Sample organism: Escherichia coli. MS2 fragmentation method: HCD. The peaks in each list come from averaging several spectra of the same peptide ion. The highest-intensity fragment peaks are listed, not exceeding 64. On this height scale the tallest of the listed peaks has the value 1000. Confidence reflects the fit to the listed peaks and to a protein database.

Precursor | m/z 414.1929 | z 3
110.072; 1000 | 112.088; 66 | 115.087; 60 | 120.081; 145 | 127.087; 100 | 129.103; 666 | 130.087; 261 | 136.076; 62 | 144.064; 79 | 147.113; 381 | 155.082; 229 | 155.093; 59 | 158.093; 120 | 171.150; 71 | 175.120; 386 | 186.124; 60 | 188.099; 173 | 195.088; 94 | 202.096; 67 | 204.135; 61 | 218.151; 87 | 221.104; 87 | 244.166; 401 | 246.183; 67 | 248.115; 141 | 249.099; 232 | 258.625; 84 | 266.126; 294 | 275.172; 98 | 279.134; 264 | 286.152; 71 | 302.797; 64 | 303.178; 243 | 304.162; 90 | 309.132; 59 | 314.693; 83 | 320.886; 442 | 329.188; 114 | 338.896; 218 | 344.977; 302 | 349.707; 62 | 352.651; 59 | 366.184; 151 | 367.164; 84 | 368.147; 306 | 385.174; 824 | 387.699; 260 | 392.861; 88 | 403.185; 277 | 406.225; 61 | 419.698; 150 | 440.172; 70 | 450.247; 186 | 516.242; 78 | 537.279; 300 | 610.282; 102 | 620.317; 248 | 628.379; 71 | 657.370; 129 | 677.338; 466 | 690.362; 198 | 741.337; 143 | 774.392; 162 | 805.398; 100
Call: HQHPGM[Oxidation]SFGAR (high, 99%)
Modifications: oxidation on M6
Theoretical neutral mass: 1239.5567 Da
Share of listed intensity explained: 54%
Fragment annotation: [(110.072, "immonium H"), (112.088, "immonium R-NH3"), (120.081, "immonium F"), (127.087, "internal-PG-CO"), (155.082, "internal-PG"), (158.093, "y1-NH3"), (175.120, "y1"), (202.096, "b3^2+"), (248.115, "b2-H2O"), (249.099, "b2-NH3"), (266.126, "b2"), (279.134, "b5^2+"), (286.152, "y3-NH3"), (303.178, "y3"), (352.651, "b6^2+"), (385.174, "b3-H2O"), (387.699, "y8-CH4SO^2+"), (392.861, "precursor-CH4SO^3+"), (403.185, "b3"), (419.698, "y8^2+"), (450.247, "y4"), (537.279, "y5"), (620.317, "y6-CH4SO"), (677.338, "y7-CH4SO"), (741.337, "y7"), (774.392, "y8-CH4SO")]